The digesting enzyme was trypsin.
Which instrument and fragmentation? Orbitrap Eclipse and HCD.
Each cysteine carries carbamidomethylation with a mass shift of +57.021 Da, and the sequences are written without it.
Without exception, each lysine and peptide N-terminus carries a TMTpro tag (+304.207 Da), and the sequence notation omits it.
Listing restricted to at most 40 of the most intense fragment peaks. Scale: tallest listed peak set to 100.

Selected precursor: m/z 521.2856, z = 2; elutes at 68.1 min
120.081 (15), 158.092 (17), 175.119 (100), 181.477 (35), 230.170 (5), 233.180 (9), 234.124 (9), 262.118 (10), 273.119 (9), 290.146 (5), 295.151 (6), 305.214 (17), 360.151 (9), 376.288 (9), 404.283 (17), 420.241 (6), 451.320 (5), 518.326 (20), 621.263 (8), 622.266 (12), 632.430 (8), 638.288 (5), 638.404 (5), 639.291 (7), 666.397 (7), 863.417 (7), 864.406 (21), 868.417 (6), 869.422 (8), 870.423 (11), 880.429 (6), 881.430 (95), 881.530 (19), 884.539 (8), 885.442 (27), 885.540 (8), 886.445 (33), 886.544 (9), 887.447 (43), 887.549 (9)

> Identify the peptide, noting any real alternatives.
VGGYADR 90%

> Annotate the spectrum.
175.119 -> y1+, 290.146 -> y2+, 638.288 -> y6+, 404.283 -> b1+, 518.326 -> b3+, 158.092 -> y1-NH3+, 273.119 -> y2-NH3+, 621.263 -> y6-NH3+, 376.288 -> a1+, 305.214 -> whole tag

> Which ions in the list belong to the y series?
y1, y2 and y6.

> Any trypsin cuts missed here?
No site was missed.